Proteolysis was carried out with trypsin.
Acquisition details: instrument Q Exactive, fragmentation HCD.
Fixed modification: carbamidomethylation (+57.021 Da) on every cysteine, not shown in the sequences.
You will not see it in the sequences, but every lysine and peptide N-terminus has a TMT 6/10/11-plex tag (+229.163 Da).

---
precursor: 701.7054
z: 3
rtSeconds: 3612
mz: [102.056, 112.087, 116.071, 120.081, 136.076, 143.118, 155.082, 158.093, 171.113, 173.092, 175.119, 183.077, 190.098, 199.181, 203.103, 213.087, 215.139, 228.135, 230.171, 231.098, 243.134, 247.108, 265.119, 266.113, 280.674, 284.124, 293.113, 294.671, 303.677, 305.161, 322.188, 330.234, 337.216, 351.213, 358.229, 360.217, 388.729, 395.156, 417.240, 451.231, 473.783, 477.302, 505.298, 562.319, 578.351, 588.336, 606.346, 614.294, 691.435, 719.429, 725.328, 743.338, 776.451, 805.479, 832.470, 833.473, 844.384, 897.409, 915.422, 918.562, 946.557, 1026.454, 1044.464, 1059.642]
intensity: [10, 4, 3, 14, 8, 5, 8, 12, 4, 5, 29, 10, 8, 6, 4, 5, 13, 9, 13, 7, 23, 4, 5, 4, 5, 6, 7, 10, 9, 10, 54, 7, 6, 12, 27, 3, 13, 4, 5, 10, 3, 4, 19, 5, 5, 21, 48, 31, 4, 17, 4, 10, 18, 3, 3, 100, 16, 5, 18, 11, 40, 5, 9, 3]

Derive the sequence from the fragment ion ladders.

In neutral form, the 3+ precursor at m/z 701.7054 has a mass of 2102.094 Da.

Starting from water plus a proton (19.018), the y series reads from the C-terminus:
y1 175.119: +156.101 = R
y2 322.188: +147.069 = F
y3 451.231: +129.043 = E
y4 614.294: +163.063 = Y
y5 743.338: +129.044 = E
y6 844.384: +101.046 = T
y7 915.422: +71.038 = A
y8 1044.464: +129.042 = E
Beyond the last y ion, up to the whole peptide (MH+): 1058.64 = an unassigned stretch

b ions read from the N-terminal end; the starting point is a proton (1.007):
b1 358.229: +357.222 = Q with the terminal +229.16
b2 505.298: +147.069 = F
b3 606.346: +101.048 = T
b4 719.429: +113.083 = L/I
b5 776.451: +57.022 = G
b6 833.473: +57.022 = G
b7 946.557: +113.084 = L/I
b8 1059.642: +113.085 = L/I

QFTIGGLLEATEYEFR is the matched peptide, and its calculated mass is 2102.089 Da. The masses do not tell L from I, so that choice is not read from the ladders.

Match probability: 99%
Ion assignments: y1 175.119 | y2 322.188 | y3 451.231 | y4 614.294 | y5 743.338 | y6 844.384 | y7 915.422 | y8 1044.464 | b1 358.229 | b2 505.298 | b3 606.346 | b4 719.429 | b5 776.451 | b6 833.473 | b7 946.557 | b8 1059.642 | y1-NH3 158.093 | y2-NH3 305.161 | y5-H2O 725.328 | y7-H2O 897.409 | y8-H2O 1026.454 | b3-H2O 588.336 | a1 330.234 | a2 477.302 | a3 578.351 | a4 691.435 | a6 805.479 | a7 918.562 | internal IG-CO 143.118 | internal AT-H2O 155.082 | internal IG 171.113 | internal AT 173.092 | internal TE-CO 203.103 | internal TE-H2O 213.087 | internal TI 215.139 | internal IGG 228.135 | internal TE 231.098 | internal LE 243.134 | internal EY-CO 265.119 | internal EY 293.113 | imm E 102.056 | imm R-NH3 112.087 | imm F 120.081 | imm Y 136.076 | whole tag 230.171